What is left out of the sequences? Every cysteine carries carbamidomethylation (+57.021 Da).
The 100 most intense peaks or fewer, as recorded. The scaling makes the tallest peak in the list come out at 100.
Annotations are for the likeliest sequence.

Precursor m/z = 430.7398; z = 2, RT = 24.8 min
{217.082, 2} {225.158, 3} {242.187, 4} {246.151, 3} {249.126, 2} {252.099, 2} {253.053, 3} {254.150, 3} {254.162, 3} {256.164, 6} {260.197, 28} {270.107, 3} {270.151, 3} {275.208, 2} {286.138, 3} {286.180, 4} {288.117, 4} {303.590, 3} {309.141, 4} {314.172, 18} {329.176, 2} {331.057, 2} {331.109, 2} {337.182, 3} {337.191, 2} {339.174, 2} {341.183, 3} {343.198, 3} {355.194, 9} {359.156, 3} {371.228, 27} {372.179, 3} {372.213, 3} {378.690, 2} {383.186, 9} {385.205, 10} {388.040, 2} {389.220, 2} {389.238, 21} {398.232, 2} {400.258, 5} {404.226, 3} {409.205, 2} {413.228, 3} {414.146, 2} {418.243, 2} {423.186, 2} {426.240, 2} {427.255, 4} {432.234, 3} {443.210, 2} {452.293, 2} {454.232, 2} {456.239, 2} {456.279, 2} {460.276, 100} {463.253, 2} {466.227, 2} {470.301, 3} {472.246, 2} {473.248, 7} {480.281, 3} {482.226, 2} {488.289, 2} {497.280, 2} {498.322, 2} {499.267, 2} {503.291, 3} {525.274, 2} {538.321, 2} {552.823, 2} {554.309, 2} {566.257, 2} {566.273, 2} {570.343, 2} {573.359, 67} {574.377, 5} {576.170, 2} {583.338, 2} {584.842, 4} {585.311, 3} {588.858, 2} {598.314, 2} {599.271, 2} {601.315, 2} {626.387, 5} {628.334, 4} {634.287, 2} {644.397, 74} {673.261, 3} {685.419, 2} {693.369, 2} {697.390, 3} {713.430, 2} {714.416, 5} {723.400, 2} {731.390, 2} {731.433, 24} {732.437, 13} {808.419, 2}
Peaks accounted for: y2 +LK at 260.197, y3 +E at 389.238, y4 +A at 460.276, y5 +L at 573.359, y6 +A at 644.397, y7 +S at 731.433, b2 +ES at 217.082, b3 +A at 288.117, b5 +LA at 472.246, y2-H2O at 242.187, y3-H2O at 371.228, y3-NH3 at 372.213, y6-H2O at 626.387, b3-H2O at 270.107, b4-H2O at 383.186, b5-H2O at 454.232, int(ALA) at 256.164, int(LAE) at 314.172, int(SALA) at 343.198, int(ALAE) at 385.205, int(LAEL) at 427.255, y7 13C at 732.437
Likeliest peptide: ESALAELK [99%]
Modifications: none; Intensity explained: 68%; Cleavages seen: 6 of 7; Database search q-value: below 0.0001; Protein: 3-oxoacyl-[acyl-carrier-protein] reductase (CCNA_01747, A0A0H3C8Q3); Taxon: Caulobacter vibrioides; Neutral mass: 859.465 Da

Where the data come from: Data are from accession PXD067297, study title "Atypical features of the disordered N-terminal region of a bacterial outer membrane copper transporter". Derived from Caulobacter vibrioides NA1000. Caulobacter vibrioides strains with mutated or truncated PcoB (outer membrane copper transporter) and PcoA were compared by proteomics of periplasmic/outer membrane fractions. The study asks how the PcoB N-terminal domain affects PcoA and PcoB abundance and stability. The sample: strain: NA1000; medium: PYE. Cleavage enzyme: trypsin. Instrument | timsTOF Pro.